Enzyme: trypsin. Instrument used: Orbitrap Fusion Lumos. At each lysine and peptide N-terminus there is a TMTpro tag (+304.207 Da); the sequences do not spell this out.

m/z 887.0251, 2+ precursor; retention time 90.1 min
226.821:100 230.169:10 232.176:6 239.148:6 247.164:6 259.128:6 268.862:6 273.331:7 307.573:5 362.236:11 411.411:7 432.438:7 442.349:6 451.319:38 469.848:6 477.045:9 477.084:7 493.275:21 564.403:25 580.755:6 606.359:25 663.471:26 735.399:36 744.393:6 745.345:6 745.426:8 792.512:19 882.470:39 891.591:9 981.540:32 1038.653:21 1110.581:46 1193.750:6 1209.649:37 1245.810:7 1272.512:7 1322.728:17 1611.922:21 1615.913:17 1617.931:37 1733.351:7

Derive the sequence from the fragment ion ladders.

Since the precursor at m/z 887.0251 has charge 2+, its neutral mass is 1772.036 Da.

From a start of water plus a proton (19.018), the y ions read from the C-terminal end:
y1 451.319: +432.301 = K(+304.21)
y2 564.403: +113.084 = L/I
y3 663.471: +99.068 = V
y4 792.512: +129.041 = E
y6 1038.653: +246.141 = a mass that would fit F + V
Going from the last y ion to the whole peptide (MH+): 734.39 = an open gap

b ions read from the N-terminal end; the starting point is a proton (1.007):
b1 362.236: +361.229 = G with the terminal +304.21
b2 493.275: +131.039 = M
b3 606.359: +113.084 = L/I
b4 735.399: +129.040 = E
b5 882.470: +147.071 = F
b6 981.540: +99.070 = V
b7 1110.581: +129.041 = E
b8 1209.649: +99.068 = V
b9 1322.728: +113.079 = L/I
Taking water and the last b ion from MH+ leaves 432.30 = K(+304.21)

The peptide that matches is GMIEFVEVLK, with a calculated mass of 1772.040 Da. These steps cannot tell L from I.

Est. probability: 99%
Peak annotations: b1+ 362.24 | y1+ 451.32 | b2+ 493.28 | y2+ 564.40 | b3+ 606.36 | y3+ 663.47 | b4+ 735.40 | y4+ 792.51 | b5+ 882.47 | b6+ 981.54 | y6+ 1038.65 | b7+ 1110.58 | b8+ 1209.65 | b9+ 1322.73